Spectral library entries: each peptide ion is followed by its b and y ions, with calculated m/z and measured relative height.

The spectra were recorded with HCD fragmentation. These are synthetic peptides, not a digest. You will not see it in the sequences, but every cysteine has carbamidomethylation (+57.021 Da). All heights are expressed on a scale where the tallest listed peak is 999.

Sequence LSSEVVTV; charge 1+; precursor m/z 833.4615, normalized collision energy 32
118.086:20 = y1+
201.123:490 = b2+
219.134:290 = y2+
288.155:130 = b3+
318.202:60 = y3+
417.198:929 = b4+
516.266:999 = b5+
615.335:180 = b6+
716.383:60 = b7+

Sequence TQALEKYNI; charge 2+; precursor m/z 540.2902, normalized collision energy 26
132.102:77 = y1+
230.114:845 = b2+
246.145:77 = y2+
301.151:282 = b3+
414.235:26 = b4+
489.766:26 = y8++
537.303:102 = y4+
543.277:51 = b5+
666.346:256 = y5+
779.430:256 = y6+
834.436:102 = b7+
850.467:999 = y7+
948.479:102 = b8+

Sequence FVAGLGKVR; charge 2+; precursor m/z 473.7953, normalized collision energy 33
175.119:190 = y1+
247.144:170 = b2+
274.187:10 = y2+
286.698:20 = y5++
315.208:60 = y6++
318.181:20 = b3+
350.727:170 = y7++
375.203:20 = b4+
400.261:60 = y8++
402.282:20 = y3+
459.304:160 = y4+
572.388:50 = y5+
629.409:230 = y6+
700.446:999 = y7+
799.515:50 = y8+

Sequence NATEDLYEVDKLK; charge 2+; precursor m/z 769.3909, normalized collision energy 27
147.113:210 = y1+
186.087:639 = b2+
260.197:160 = y2+
287.135:240 = b3+
388.292:260 = y3+
416.178:60 = b4+
503.319:270 = y4+
531.205:220 = b5+
561.806:60 = y9++
602.387:260 = y5+
644.289:130 = b6+
676.851:999 = y11++
712.369:390 = y12++
731.430:410 = y6+
807.352:60 = b7+
894.493:799 = y7+
936.395:60 = b8+
1007.577:370 = y8+
1035.463:40 = b9+
1122.604:609 = y9+
1150.490:50 = b10+
1251.647:589 = y10+
1278.585:40 = b11+
1352.694:639 = y11+
1391.669:90 = b12+
1423.731:20 = y12+

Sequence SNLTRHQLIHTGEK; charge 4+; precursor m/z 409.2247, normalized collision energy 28
147.113:270 = y1+
202.082:529 = b2+
217.616:60 = y4++
276.155:50 = y2+
286.145:170 = y5++
315.166:40 = b3+
333.177:240 = y3+
342.687:60 = y6++
354.861:30 = y9+++
355.191:60 = b6++
399.229:70 = y7++
400.891:60 = b10+++
406.895:70 = y10+++
416.214:40 = b4+
419.220:100 = b7++
434.225:450 = y4+
434.574:150 = b11+++
440.577:480 = y11+++
453.581:10 = b12+++
463.259:60 = y8++
475.762:170 = b8++
478.272:999 = y12+++
496.595:90 = b13+++
516.286:230 = y13+++
531.788:90 = y9++
532.304:120 = b9++
571.283:380 = y5+
600.833:40 = b10++
609.839:50 = y10++
651.357:80 = b11++
660.363:240 = y11++
684.367:210 = y6+
716.905:40 = y12++
797.452:110 = y7+
925.510:20 = y8+
1063.601:10 = b9+

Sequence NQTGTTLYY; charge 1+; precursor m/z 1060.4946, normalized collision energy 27
243.109:999 = b2+
344.156:400 = b3+
345.145:310 = y2+
401.178:180 = b4+
458.229:60 = y3+
502.226:340 = b5+
603.273:320 = b6+
660.324:40 = y5+
716.357:549 = b7+
717.345:40 = y6+
818.393:180 = y7+
879.421:270 = b8+
946.452:20 = y8+

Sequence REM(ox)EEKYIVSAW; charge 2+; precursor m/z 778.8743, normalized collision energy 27
205.097:599 = y1+
276.134:333 = y2+
363.166:200 = y3+
462.235:200 = y4+
491.719:266 = b7++
548.261:400 = b8++
562.229:200 = b4+
597.795:666 = b9++
641.311:400 = b10++
676.829:999 = b11++
691.272:266 = b5+
738.382:67 = y6+
819.367:266 = b6+
982.430:266 = b7+
1095.514:533 = b8+
1194.582:466 = b9+

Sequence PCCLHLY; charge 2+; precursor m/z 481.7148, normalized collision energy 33
182.081:999 = y1+
258.091:30 = b2+
295.165:40 = y2+
334.636:170 = b5++
391.178:20 = b6++
418.121:50 = b3+
432.224:40 = y3+
531.205:60 = b4+
668.264:70 = b5+
705.339:20 = y5+
865.370:40 = y6+

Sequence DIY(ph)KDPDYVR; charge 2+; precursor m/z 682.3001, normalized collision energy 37
175.119:130 = y1+
229.118:90 = b2+
274.187:30 = y2+
437.251:270 = y3+
446.730:20 = y7++
472.148:60 = b3+
552.278:30 = y4+
568.245:130 = y8++
600.243:30 = b4+
624.787:20 = y9++
649.330:999 = y5+
715.270:70 = b5+
764.357:170 = y6+
892.452:110 = y7+
927.350:10 = b7+
1135.482:60 = y8+

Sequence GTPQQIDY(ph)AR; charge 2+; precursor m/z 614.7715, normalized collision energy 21
512.246:10 = b5+
535.737:999 = y8++
604.213:40 = y4+
625.330:10 = b6+
717.297:40 = y5+
845.355:20 = y6+
1070.467:20 = y8+